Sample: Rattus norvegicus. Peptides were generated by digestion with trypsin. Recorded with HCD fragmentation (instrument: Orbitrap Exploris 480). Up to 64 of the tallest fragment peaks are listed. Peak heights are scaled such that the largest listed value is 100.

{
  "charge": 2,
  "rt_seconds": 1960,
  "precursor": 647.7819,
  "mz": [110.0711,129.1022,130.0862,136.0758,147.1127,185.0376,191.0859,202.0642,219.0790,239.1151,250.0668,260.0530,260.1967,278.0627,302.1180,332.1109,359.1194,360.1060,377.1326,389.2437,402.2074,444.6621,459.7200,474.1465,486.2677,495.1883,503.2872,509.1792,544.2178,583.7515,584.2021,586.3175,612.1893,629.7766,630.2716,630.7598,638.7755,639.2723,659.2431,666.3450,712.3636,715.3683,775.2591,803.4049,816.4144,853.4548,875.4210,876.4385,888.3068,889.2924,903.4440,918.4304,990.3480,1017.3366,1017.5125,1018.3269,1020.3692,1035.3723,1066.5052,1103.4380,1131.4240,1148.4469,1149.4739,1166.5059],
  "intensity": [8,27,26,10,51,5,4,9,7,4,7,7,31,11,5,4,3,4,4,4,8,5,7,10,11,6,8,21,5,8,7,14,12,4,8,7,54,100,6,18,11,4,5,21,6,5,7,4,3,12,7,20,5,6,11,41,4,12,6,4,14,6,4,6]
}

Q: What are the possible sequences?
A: QC(mmts)VDHYNEIK
Chance of being right: 99%

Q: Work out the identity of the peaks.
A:
147.11	y(1)+
260.20	y(2)+
389.24	y(3)+
503.29	y(4)+
666.35	y(5)+
803.40	y(6)+
402.21	y(6)++
918.43	y(7)+
459.72	y(7)++
1017.51	y(8)+
1166.51	y(9)+
583.75	y(9)++
278.06	b(2)+
377.13	b(3)+
1035.37	b(8)+
1148.45	b(9)+
129.10	y(1)-H2O+
130.09	y(1)-NH3+
1149.47	y(9)-NH3+
260.05	b(2)-H2O+
359.12	b(3)-H2O+
360.11	b(3)-NH3+
474.15	b(4)-H2O+
612.19	b(5)-NH3+
775.26	b(6)-NH3+
888.31	b(7)-H2O+
889.29	b(7)-NH3+
444.66	b(7)-H2O++
1018.33	b(8)-NH3+
509.18	b(8)-H2O++
1131.42	b(9)-NH3+
250.07	a(2)+
638.78	precursor-H2O++
639.27	precursor-NH3++
544.22	internal HYNE
110.07	imm. H
136.08	imm. Y

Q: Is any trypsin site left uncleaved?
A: None were missed.

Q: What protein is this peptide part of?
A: NADH dehydrogenase [ubiquinone] 1 alpha subcomplex subunit 10, mitochondrial (Ndufa10, Q561S0), residues 182 to 191 (shared; other genes: 1).

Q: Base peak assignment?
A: The peak at m/z 639.2723 comes from precursor-NH3++, that is, the whole peptide after loss of ammonia.

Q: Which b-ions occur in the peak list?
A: b2, b3, b8 and b9.